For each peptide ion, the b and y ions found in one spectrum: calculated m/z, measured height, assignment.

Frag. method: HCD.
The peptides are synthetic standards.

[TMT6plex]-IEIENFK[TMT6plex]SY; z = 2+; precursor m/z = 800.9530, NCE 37
-----
343.254 | 480 "b1"
472.297 | 1000 "b2"
585.381 | 320 "b3"
626.371 | 330 "y3"
666.900 | 320 "b7^2"
710.416 | 150 "b8^2"
714.424 | 430 "b4"
773.440 | 220 "y4"
828.466 | 360 "b5"
887.482 | 270 "y5"
975.535 | 210 "b6"
1016.525 | 250 "y6"
1129.609 | 200 "y7"
1258.652 | 290 "y8"
-----

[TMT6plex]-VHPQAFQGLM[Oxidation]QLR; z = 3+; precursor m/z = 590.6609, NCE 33
-----
175.119 | 70 "y1"
233.652 | 30 "b2^2"
282.179 | 40 "b3^2"
288.203 | 30 "y2"
329.239 | 250 "b1"
346.208 | 650 "b4^2"
381.727 | 590 "b5^2"
416.262 | 30 "y3"
431.234 | 20 "y7^2"
455.261 | 120 "b6^2"
466.298 | 1000 "b2"
504.768 | 10 "y8^2"
519.290 | 100 "b7^2"
547.801 | 100 "b8^2"
563.297 | 80 "y4"
604.343 | 30 "b9^2"
652.843 | 170 "y11^2"
676.381 | 40 "y5"
691.409 | 50 "b4"
733.403 | 250 "y6"
762.446 | 50 "b5"
861.461 | 130 "y7"
909.514 | 30 "b6"
1008.530 | 90 "y8"
1037.573 | 10 "b7"
1079.567 | 120 "y9"
-----

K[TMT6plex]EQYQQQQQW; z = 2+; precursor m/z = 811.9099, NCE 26
-----
205.097 | 100 "y1"
333.156 | 220 "y2"
453.748 | 110 "b5^2"
487.308 | 220 "b2"
517.777 | 140 "b6^2"
581.806 | 270 "b7^2"
615.366 | 510 "b3"
645.836 | 540 "b8^2"
709.865 | 480 "b9^2"
778.430 | 570 "b4"
906.488 | 940 "b5"
1034.547 | 990 "b6"
1162.605 | 1000 "b7"
1290.664 | 880 "b8"
-----